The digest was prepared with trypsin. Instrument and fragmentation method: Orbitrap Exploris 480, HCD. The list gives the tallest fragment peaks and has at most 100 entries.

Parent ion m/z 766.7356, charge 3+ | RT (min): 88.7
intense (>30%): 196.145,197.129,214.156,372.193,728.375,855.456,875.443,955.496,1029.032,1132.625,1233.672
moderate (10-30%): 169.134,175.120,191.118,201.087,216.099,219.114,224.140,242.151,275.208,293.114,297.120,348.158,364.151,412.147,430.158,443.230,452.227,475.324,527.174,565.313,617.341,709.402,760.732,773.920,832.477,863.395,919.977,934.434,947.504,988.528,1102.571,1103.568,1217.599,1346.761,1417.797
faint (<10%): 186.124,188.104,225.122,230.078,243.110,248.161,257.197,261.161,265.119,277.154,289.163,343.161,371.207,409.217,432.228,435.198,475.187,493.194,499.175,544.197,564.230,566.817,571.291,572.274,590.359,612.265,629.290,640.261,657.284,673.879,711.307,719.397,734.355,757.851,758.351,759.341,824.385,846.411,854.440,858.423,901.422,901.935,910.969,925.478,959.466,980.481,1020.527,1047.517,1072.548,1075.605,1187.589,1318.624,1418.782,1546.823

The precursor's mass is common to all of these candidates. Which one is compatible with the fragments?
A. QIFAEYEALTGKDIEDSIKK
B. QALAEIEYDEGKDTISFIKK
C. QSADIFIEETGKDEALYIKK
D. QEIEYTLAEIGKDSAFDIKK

Answer A: QIFAEYEALTGKDIEDSIKK.

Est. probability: 99%
Ion assignments: 186.124 = internal GK, 191.118 = internal FA-CO, 201.087 = internal AE, 214.156 = a2, 219.114 = internal FA, 224.140 = b2-H2O, 225.122 = b2-NH3, 242.151 = b2, 257.197 = y2-H2O, 261.161 = internal IF, 265.119 = internal EY-CO, 275.208 = y2, 293.114 = internal EY, 348.158 = internal FAE, 364.151 = internal AEY, 371.207 = b3-H2O, 372.193 = b3-NH3, 443.230 = b4-NH3, 475.324 = y4, 493.194 = internal AEYE, 566.817 = y10++, 571.291 = b5-H2O, 572.274 = b5-NH3, 590.359 = y5, 617.341 = y11++, 673.879 = y12++, 709.402 = y13++, 719.397 = y6, 734.355 = b6-H2O, 760.732 = parent-H2O+++, 773.920 = y14++, 832.477 = y7, 846.411 = b15-NH3++, 855.456 = y15++, 863.395 = b7-H2O, 910.969 = y16-H2O++, 919.977 = y16++, 934.434 = b8-H2O, 947.504 = y8, 955.496 = y17++, 1020.527 = y18-NH3++, 1029.032 = y18++, 1047.517 = b9-H2O, 1075.605 = y9, 1132.625 = y10, 1233.672 = y11, 1346.761 = y12, 1417.797 = y13